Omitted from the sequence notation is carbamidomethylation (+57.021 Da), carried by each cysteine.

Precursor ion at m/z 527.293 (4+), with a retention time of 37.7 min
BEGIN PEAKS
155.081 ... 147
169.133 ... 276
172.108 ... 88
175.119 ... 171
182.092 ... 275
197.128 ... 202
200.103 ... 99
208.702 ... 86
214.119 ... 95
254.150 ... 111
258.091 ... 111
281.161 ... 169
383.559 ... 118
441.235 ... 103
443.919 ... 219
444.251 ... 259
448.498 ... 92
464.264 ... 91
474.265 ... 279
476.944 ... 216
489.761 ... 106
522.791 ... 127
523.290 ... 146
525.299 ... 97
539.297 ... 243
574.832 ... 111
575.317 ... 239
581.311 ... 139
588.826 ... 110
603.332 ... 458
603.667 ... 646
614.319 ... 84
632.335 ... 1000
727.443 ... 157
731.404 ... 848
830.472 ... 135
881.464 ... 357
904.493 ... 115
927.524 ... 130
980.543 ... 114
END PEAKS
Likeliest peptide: QAVPCLRPEKPVVGTGIER
ID confidence: 99%
Chemical formula: C91H156N28O27S
Explained intensity: 68%
Cleavages seen: 9 of 18
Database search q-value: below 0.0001
Measured neutral mass: 2105.143 Da
Residues whose order the peaks leave open: Q1-A2, P4-K10, G16-E18
What each peak is: {"VP-28 internal": 169.133, "a2": 172.108, "y1": 175.119, "b2-18": 182.092, "VP internal": 197.128, "b2": 200.103, "PC internal": 258.091, "b3-18": 281.161, "y9^2+": 464.264, "y4": 474.265, "parent-18^4+": 522.791, "y5": 575.317, "b10-18^2+": 581.311, "y16^3+": 603.332, "y16^3+ isotope": 603.667, "y6-18": 614.319, "y6": 632.335, "y7": 731.404, "y8": 830.472, "y16^2+": 904.493, "y9": 927.524, "y18-18^2+": 980.543}

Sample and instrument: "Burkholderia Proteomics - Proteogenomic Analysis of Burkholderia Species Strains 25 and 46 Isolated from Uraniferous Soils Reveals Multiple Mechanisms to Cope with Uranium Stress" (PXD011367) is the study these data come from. Taxonomy: Burkholderia sp. H5.7(2011). Conditions of this sample: strain: SRS-46; genome: SAMN08567954; material: cells; treatment: untreated (no uranium); dose: 0 µM uranium; time: 1 day; medium: 4 M medium with 0.04% yeast extract. Cleavage enzyme: trypsin. The data come from Q Exactive.